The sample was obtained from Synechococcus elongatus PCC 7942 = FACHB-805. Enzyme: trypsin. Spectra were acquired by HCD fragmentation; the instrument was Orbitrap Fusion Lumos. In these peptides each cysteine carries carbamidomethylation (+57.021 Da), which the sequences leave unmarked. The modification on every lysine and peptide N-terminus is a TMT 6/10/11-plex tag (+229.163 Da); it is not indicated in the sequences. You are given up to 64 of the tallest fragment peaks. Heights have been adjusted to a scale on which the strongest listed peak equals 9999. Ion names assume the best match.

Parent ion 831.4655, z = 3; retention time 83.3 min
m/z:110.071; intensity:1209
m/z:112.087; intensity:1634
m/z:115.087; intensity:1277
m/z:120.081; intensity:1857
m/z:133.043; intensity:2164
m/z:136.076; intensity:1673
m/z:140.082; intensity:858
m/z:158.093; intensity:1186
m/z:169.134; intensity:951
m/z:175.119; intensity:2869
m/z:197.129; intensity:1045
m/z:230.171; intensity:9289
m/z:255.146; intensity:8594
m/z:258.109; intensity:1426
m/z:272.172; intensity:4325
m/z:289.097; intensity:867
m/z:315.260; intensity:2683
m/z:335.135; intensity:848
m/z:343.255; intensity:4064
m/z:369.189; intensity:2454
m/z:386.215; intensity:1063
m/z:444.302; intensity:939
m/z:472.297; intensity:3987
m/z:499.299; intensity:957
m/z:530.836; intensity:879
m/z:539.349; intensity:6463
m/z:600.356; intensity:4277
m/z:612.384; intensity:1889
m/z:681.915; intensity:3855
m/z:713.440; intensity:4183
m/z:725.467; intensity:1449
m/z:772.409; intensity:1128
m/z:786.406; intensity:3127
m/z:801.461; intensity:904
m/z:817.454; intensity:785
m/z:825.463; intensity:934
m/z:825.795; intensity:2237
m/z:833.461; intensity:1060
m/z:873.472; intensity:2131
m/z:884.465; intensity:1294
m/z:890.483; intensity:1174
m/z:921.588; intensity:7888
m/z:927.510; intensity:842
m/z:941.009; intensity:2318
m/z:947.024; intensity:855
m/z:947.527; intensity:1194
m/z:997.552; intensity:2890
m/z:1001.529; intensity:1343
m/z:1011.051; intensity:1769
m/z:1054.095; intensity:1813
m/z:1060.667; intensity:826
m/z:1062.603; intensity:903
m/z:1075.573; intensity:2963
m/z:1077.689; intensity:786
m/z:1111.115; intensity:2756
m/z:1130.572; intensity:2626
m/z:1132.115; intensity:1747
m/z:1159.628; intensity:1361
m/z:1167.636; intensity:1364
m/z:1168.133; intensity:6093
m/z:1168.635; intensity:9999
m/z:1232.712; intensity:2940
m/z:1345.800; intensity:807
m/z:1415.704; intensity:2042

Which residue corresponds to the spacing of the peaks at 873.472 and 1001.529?
For a gap of 128.057, the match is glutamine (Q), with residue mass 128.059.

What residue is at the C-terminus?
Arginine, R.

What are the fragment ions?
mz,ion
175.119,y1 +R
272.172,y2 +P
386.215,y3 +N
499.299,y4 +L
612.384,y5 +L
725.467,y6 +I
921.588,y8 +PV
1077.689,y9 +R
539.349,y9^2
681.915,y12^2 +IGD
890.483,y15^2 +CQE
947.024,y16^2 +L
1011.051,y17^2 +Q
1075.573,y18^2 +E
343.255,b1 +L
472.297,b2 +E
600.356,b3 +Q
713.440,b4 +L
873.472,b5 +C
1001.529,b6 +Q
1130.572,b7 +E
1415.704,b10 +IGD
786.406,b11^2 +R
884.465,b13^2 +PV
941.009,b14^2 +I
997.552,b15^2 +L
1054.095,b16^2 +L
1111.115,b17^2 +N
158.093,y1-17
255.146,y2-17
369.189,y3-17
1060.667,y9-17
530.836,y9-17^2
1232.712,y11-17
1345.800,y12-17
801.461,y14-18^2
315.260,a1
444.302,a2
825.463,parent-18^3
825.795,parent-17^3
169.134,PV-28 internal
197.129,PV internal
258.109,EQ internal
289.097,CQ internal
112.087,imm(R-17)
133.043,imm(C(cam))
230.171,intact tag
947.527,y16^2+i

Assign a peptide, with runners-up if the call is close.
LEQLCQEIGDRPVILLNPR
How sure: 99%
Other possibilities: -

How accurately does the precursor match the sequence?
The calculated m/z is 831.4667, so the error is -1.5 ppm.

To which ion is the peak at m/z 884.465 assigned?
m/z 884.465 = b13^2; the first 13 residues (LEQLCQEIGDRPV), charge 2+.